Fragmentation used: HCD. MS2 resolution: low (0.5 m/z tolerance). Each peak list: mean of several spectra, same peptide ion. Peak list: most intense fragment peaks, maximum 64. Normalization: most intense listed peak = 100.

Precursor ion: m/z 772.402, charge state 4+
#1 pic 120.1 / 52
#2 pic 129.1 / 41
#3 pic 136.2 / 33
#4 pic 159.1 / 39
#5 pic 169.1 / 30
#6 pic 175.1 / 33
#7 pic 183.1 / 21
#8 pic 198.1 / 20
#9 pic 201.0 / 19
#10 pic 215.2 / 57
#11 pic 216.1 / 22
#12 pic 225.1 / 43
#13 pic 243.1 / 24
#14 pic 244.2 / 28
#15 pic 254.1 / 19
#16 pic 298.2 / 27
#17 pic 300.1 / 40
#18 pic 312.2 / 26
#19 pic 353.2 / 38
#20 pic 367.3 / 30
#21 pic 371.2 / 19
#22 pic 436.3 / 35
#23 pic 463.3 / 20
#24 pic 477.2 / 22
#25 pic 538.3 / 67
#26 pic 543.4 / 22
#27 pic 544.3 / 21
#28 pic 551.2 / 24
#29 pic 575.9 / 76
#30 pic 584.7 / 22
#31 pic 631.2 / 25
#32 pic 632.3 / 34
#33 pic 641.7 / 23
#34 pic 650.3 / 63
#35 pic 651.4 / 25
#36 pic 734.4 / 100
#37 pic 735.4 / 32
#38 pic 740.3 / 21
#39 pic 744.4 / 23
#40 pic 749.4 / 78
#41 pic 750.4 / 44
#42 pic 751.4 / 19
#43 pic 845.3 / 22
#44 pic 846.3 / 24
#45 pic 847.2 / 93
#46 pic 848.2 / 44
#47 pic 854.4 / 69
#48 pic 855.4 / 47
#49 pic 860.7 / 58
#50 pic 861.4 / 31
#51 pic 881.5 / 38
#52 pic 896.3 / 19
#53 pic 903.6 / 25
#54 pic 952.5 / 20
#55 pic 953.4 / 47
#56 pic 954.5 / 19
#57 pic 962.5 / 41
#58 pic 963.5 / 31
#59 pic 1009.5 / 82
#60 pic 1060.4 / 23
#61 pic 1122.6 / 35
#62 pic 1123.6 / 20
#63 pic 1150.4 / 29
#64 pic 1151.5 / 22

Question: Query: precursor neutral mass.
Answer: 3085.579 Da; that is (m/z − 1.00728) times 4.

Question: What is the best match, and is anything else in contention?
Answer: ASAHPFENVQSLLPVTSWLGAFPVPEHR (secure)

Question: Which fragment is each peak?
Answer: y1 = 175.1, y2 = 312.2, y4 = 538.3, y6 = 734.4, y7 = 881.5, y8 = 952.5, y9 = 1009.5, y10 = 1122.6, y15++ = 847.2, y16++ = 903.6, b4 = 367.3, b7 = 740.3, b8 = 854.4, b9 = 953.4, b11++ = 584.7, b11-H2O = 1150.4, b9++ or y8++ = 477.2, F immonium = 120.1, y6 13C = 735.4, b8 13C = 855.4, b9 13C = 954.5, y10 13C = 1123.6